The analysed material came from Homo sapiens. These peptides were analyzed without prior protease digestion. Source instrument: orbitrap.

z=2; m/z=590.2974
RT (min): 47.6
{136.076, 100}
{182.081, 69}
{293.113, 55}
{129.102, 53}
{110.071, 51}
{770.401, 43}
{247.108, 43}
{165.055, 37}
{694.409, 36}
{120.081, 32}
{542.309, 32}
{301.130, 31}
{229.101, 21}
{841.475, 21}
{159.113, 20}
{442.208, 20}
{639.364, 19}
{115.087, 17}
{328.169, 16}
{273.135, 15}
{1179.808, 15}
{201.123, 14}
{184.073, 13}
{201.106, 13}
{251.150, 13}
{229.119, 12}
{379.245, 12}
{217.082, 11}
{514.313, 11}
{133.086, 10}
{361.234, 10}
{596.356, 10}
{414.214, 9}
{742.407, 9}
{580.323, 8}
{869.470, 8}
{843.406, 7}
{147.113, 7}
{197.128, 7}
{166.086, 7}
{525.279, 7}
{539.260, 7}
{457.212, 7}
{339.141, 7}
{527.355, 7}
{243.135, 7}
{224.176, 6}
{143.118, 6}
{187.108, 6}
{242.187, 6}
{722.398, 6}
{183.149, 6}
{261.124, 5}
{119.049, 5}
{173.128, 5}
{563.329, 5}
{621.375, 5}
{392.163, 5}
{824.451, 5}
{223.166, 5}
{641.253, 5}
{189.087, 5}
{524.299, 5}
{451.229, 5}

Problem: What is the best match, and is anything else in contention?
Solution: KLHYPMVEY
Probability: 99%

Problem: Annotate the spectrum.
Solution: 110.071 = imm. H, 136.076 = imm. Y, 182.081 = y1, 224.176 = b2-H2O, 242.187 = b2, 293.113 = y2-H2O, 328.169 = int. PMV, 361.234 = b3-H2O, 379.245 = b3, 392.163 = int. YPM, 414.214 = int. LHY, 457.212 = int. PMVE, 514.313 = a4, 524.299 = b4-H2O, 525.279 = b4-NH3, 542.309 = b4, 639.364 = b5, 742.407 = a6, 770.401 = b6, 841.475 = a7, 869.470 = b7

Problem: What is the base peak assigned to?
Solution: m/z 136.076 is imm. Y: the immonium ion of tyrosine.